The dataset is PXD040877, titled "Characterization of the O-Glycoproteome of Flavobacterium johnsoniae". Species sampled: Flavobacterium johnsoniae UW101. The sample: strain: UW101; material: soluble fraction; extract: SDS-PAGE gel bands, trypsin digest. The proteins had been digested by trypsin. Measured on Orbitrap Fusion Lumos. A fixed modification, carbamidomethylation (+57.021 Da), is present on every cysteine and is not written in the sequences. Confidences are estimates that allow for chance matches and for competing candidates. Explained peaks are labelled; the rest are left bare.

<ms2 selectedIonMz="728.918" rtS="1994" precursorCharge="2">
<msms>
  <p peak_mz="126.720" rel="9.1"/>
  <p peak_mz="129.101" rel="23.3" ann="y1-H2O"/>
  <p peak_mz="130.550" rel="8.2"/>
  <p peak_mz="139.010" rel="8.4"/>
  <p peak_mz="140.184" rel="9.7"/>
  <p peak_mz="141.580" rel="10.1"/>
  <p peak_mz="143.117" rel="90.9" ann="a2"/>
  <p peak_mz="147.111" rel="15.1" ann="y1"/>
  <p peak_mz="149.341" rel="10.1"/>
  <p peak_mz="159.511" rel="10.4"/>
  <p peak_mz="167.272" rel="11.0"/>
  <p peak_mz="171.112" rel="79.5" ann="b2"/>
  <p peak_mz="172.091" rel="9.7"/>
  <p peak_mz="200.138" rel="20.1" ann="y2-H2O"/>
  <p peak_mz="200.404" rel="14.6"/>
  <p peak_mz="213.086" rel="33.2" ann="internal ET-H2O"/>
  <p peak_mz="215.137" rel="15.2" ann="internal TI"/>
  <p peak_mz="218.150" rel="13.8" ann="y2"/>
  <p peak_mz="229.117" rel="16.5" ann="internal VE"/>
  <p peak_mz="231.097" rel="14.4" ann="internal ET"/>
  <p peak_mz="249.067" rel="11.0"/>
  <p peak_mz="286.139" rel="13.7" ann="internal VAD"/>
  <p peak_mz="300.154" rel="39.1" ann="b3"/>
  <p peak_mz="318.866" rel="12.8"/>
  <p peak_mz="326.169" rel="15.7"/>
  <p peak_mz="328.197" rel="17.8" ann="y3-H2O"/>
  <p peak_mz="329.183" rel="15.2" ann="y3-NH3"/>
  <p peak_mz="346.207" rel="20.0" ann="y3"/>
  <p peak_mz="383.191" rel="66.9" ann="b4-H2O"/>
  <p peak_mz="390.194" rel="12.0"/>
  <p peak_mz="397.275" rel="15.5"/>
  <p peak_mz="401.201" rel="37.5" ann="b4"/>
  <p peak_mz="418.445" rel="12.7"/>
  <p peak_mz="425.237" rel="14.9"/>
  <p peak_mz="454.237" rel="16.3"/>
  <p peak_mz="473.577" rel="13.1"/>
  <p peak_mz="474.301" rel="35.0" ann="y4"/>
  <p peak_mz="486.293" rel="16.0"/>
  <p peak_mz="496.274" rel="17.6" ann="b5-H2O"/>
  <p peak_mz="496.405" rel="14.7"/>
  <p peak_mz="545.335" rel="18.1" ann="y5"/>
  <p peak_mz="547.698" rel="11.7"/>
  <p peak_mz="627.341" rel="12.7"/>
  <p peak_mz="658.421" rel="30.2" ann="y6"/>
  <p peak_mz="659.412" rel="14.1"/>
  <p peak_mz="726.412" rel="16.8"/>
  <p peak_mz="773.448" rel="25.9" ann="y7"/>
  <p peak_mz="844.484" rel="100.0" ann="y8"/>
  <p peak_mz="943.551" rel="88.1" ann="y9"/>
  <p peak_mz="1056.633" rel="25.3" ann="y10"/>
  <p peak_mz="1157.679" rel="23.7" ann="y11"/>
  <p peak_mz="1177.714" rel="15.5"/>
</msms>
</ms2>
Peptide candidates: {"AVETIVADLAKQAK": "99%"}
PTMs: none | Elemental formula: C64H113N17O21 | Matched intensity: 73% | Bonds covered: 12 of 13 | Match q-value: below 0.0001 | Taxon: Flavobacterium johnsoniae | Order taken from the database: A1-V2